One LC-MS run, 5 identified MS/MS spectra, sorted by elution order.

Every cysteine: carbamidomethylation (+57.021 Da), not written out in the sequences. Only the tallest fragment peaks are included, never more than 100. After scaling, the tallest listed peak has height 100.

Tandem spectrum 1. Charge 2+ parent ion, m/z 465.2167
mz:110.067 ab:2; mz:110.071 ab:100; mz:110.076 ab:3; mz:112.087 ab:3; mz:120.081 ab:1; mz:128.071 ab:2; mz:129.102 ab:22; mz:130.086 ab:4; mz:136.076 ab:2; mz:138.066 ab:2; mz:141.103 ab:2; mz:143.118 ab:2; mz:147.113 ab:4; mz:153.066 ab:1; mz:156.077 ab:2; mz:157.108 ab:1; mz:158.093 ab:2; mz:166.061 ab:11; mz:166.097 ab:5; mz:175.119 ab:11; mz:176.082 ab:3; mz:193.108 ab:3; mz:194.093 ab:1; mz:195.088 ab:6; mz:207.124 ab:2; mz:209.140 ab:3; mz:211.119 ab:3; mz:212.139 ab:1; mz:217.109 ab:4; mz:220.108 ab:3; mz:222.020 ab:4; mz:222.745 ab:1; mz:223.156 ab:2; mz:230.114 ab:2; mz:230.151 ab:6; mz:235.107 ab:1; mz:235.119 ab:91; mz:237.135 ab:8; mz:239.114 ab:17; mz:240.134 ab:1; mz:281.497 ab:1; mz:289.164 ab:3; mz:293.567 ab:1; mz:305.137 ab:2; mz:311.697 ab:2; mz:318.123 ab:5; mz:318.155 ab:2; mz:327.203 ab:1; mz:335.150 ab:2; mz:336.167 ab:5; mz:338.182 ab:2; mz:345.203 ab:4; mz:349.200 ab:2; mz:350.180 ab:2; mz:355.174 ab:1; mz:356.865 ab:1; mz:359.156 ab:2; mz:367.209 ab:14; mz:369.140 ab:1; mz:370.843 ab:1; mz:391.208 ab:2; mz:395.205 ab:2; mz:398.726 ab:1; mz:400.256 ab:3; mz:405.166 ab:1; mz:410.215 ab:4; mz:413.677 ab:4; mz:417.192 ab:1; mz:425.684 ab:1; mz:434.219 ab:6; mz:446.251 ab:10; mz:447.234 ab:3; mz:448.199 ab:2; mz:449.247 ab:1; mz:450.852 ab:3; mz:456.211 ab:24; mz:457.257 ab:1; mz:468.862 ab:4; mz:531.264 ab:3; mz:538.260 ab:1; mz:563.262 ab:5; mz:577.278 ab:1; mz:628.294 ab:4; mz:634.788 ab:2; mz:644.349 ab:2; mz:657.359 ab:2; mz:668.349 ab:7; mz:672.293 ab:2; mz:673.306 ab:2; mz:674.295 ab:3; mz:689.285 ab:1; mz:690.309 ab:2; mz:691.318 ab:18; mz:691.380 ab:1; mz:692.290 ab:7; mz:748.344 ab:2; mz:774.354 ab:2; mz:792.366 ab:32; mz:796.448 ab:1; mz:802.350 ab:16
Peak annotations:
110.071	imm H
112.087	imm R-NH3
157.108	y1-H2O
158.093	y1-NH3
175.119	y1
211.119	a2
239.114	b2
318.123	y2-NH3
335.150	y2
359.156	internal-TQE
417.192	y3-NH3
434.219	y3
456.211	parent-H2O 2+
563.262	y4
577.278	b5-H2O
673.306	y5-H2O
674.295	y5-NH3
691.318	y5
774.354	y6-H2O
792.366	y6
Putative peptide: HTQEVCR
Probability correct: 0.99
Calculated mass: 928.4185 Da
Share of listed intensity explained: 41%
Stretches of unproven order: none

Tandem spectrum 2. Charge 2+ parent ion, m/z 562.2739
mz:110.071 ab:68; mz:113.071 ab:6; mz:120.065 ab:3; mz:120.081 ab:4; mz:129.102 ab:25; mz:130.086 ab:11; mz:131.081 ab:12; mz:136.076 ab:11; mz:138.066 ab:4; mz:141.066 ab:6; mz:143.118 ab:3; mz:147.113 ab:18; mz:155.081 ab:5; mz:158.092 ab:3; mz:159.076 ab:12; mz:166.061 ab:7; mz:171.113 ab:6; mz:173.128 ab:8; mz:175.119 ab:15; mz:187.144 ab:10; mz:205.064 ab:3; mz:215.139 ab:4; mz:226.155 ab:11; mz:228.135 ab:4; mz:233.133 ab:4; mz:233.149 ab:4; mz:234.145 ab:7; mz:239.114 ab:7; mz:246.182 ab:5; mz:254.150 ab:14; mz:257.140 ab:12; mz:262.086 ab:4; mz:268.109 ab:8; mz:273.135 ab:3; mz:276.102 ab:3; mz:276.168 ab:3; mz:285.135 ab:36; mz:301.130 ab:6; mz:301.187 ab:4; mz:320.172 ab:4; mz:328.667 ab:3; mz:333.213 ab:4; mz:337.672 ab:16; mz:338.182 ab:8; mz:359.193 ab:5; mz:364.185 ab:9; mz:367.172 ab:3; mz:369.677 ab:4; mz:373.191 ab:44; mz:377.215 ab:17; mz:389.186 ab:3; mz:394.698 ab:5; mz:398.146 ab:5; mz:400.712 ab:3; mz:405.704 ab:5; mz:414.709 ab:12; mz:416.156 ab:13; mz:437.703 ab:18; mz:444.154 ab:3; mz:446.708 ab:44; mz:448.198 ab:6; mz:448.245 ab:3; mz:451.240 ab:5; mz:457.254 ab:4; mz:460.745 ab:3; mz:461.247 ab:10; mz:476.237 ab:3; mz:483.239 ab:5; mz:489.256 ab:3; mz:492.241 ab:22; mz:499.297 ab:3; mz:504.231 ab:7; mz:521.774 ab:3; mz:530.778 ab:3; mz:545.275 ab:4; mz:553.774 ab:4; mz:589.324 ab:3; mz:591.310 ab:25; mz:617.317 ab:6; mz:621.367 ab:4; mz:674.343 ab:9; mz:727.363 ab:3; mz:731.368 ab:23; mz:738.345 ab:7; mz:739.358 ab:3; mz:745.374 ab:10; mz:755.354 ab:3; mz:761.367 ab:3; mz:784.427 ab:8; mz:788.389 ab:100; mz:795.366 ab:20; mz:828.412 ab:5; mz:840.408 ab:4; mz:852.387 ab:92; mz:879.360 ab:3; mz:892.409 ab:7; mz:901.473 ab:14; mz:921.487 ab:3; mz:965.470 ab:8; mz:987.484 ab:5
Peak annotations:
131.081	a2
141.066	b2-H2O
158.092	y1-NH3
159.076	b2
175.119	y1
228.135	internal-IGG
254.150	b3-H2O
262.086	internal-GGM(+15.99)
276.168	y2
369.677	y6 2+
377.215	y3
389.186	y7-H2O 2+
451.240	y9-CH4SO 2+
483.239	y9 2+
492.241	y4
591.310	y5
674.343	y6-CH4SO
731.368	y7-CH4SO
738.345	y6
788.389	y8-CH4SO
795.366	y7
852.387	y8
901.473	y9-CH4SO
965.470	y9
Putative peptide: GTIGGM(+15.99)VDTTR
Probability correct: 0.99
Calculated mass: 1122.5339 Da
Share of listed intensity explained: 40%
Stretches of unproven order: G1-T2

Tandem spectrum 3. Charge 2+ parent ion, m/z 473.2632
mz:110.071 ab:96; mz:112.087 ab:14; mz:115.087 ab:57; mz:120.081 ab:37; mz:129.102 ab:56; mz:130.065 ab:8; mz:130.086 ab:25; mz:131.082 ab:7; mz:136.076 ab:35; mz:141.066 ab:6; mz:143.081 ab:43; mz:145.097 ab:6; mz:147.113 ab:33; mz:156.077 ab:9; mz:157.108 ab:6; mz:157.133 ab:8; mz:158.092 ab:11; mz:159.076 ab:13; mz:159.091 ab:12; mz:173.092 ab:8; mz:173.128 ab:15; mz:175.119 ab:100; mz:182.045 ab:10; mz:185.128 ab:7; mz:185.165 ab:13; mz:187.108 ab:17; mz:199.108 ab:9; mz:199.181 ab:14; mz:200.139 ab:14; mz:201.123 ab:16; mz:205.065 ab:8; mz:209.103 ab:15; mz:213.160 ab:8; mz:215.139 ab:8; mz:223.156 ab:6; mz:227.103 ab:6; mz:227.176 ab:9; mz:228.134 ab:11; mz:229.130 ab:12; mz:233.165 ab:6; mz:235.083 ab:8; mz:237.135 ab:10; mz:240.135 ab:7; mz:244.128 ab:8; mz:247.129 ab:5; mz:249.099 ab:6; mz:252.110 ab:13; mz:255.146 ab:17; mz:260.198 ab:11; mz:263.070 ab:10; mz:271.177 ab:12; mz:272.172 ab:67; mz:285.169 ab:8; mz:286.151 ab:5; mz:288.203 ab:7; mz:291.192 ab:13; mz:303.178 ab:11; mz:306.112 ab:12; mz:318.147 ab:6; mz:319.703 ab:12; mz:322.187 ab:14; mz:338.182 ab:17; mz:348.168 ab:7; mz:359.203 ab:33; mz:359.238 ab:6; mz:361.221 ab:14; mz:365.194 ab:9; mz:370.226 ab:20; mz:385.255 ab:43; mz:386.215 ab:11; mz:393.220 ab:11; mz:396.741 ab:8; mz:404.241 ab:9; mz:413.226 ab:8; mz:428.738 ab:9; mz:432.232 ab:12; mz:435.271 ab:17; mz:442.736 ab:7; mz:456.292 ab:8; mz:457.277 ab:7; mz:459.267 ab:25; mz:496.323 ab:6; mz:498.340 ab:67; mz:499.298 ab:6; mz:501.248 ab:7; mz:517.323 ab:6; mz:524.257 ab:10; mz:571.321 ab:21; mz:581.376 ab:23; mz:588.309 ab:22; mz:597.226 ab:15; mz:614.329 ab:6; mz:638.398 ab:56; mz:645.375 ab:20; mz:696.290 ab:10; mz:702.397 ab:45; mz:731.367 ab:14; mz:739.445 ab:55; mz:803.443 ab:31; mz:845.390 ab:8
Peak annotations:
112.087	imm R-NH3
115.087	a2
143.081	b2
157.108	y1-H2O
158.092	y1-NH3
175.119	y1
244.128	b3
255.146	y2-NH3
272.172	y2
306.112	internal-TGM(+15.99)
318.147	internal-GM(+15.99)I
385.255	y3
393.220	y7-H2O 2+
428.738	y8-H2O 2+
498.340	y4
581.376	y5-CH4SO
638.398	y6-CH4SO
645.375	y5
702.397	y6
739.445	y7-CH4SO
803.443	y7
Putative peptide: AATGM(+15.99)ILPR
Probability correct: 0.99
Calculated mass: 944.5113 Da
Share of listed intensity explained: 40%
Stretches of unproven order: none

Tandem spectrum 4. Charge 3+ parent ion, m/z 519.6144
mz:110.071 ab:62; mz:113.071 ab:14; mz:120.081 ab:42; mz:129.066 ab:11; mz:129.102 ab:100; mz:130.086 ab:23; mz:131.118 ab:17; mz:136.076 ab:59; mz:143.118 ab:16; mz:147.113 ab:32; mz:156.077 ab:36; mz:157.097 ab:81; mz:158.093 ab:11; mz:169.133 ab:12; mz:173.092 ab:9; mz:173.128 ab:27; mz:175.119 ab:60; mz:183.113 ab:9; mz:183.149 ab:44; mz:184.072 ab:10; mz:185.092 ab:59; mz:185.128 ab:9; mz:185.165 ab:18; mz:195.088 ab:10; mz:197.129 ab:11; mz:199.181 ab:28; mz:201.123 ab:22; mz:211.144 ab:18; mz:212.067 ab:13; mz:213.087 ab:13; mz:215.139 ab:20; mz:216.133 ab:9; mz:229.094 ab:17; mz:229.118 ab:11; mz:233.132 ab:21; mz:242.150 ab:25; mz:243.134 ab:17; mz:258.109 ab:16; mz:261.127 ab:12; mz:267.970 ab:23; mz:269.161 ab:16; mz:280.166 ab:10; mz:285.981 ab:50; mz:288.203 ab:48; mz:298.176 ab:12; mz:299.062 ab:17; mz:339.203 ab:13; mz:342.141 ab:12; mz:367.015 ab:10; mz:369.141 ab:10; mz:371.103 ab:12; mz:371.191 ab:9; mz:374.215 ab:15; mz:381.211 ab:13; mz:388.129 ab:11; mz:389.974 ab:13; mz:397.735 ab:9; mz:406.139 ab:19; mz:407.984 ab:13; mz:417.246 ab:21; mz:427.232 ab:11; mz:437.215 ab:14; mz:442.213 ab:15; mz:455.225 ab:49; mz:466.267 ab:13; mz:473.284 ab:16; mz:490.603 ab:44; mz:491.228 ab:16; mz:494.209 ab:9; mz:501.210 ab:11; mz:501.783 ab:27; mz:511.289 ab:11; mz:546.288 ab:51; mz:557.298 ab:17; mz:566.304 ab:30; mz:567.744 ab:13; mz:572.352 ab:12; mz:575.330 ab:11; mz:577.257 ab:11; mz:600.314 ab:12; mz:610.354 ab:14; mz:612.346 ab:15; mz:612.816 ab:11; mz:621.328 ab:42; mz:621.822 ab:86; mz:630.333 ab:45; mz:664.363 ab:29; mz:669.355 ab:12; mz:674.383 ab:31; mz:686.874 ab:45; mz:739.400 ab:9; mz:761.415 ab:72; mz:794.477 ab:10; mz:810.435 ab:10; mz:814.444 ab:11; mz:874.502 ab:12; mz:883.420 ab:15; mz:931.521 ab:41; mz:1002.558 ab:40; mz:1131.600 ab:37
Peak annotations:
157.097	a2
158.093	y1-NH3
175.119	y1
185.092	b2
242.150	internal-AGL
258.109	internal-EAG
280.166	b3-H2O
288.203	y2
298.176	b3
339.203	internal-PLQ
371.191	internal-LQE
381.211	y6 2+
417.246	y3
466.267	y8 2+
490.603	y13 3+
501.783	y9 2+
546.288	y4
557.298	y10-H2O 2+
566.304	y10 2+
621.328	y11-H2O 2+
621.822	y11-NH3 2+
630.333	y11 2+
674.383	y5
686.874	y12 2+
761.415	y6
874.502	y7
931.521	y8
1002.558	y9
1131.600	y10
Putative peptide: SPLQEAGLSKEEIR
Probability correct: 0.99
Calculated mass: 1555.8206 Da
Share of listed intensity explained: 43%
Stretches of unproven order: none

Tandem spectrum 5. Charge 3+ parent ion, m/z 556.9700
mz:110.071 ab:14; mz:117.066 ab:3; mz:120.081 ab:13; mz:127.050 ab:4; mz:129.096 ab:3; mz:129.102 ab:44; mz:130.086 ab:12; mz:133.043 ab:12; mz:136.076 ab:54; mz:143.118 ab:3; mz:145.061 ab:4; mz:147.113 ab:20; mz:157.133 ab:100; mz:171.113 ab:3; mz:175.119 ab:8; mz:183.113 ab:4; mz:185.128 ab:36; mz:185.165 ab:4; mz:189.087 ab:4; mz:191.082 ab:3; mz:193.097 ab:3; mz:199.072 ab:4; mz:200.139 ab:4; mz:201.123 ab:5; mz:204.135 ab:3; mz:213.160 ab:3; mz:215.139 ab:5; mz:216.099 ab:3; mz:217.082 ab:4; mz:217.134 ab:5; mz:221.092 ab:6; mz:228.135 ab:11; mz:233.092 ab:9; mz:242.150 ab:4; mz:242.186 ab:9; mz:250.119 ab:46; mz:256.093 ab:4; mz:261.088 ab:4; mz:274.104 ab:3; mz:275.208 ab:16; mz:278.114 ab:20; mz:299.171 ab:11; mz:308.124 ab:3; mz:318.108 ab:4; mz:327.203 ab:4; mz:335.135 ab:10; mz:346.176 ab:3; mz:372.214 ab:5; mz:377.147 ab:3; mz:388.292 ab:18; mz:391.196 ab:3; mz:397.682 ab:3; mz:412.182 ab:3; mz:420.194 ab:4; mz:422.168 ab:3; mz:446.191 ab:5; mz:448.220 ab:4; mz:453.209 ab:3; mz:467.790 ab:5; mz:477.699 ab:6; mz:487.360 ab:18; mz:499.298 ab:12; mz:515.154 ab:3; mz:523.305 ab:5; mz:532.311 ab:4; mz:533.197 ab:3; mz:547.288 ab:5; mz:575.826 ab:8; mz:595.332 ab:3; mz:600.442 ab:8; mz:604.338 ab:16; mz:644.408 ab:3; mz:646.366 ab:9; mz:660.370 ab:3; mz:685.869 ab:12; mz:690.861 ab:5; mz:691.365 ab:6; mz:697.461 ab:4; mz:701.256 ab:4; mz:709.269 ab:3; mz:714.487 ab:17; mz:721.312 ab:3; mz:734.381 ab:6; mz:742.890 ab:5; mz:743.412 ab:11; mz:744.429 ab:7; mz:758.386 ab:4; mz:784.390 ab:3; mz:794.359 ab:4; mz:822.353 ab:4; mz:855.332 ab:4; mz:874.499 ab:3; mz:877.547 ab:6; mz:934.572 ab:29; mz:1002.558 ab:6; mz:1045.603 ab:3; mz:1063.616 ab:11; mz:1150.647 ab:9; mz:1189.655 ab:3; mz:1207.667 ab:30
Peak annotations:
117.066	internal-GS-CO
127.050	internal-GS-H2O
129.102	y1-H2O
130.086	y1-NH3
136.076	imm Y
145.061	internal-GS
147.113	y1
157.133	a2
185.128	b2
185.165	internal-IV-CO
189.087	internal-SE-CO
193.097	internal-YG-CO
199.072	internal-SE-H2O
200.139	internal-LN-CO
213.160	internal-IV
217.082	internal-SE
221.092	internal-YG
228.135	internal-LN
242.186	internal-LK
250.119	internal-NY-CO
256.093	internal-GSE-H2O
274.104	internal-GSE
275.208	y2
278.114	internal-NY
299.171	b3
308.124	internal-YGS
327.203	internal-NIV
335.135	internal-NYG
388.292	y3
391.196	internal-LNY
422.168	internal-NYGS
448.220	internal-LNYG
467.790	y8 2+
487.360	y4
523.305	y9-H2O 2+
532.311	y9 2+
575.826	y10 2+
595.332	y11-H2O 2+
600.442	y5
604.338	y11 2+
685.869	y12 2+
697.461	y6-NH3
714.487	y6
734.381	y13-NH3 2+
742.890	y13 2+
877.547	y7
934.572	y8
1045.603	y9-H2O
1063.616	y9
1150.647	y10
1189.655	y11-H2O
1207.667	y11
Putative peptide: ALNYGSEGYNIVLKK
Probability correct: 0.99
Calculated mass: 1667.8883 Da
Share of listed intensity explained: 74%
Stretches of unproven order: A1-L2
Looks chimeric with: DM(+15.99)DHVSPGAPFGPGIR, charge 3, m/z 556.93; its peaks: y1 175.119, y5 499.298, b4 515.154, y6 646.366, b6 701.256, b8 855.332

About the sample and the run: Proteins were digested with trypsin. Fragmentation: HCD; instrument: Orbitrap Exploris 480.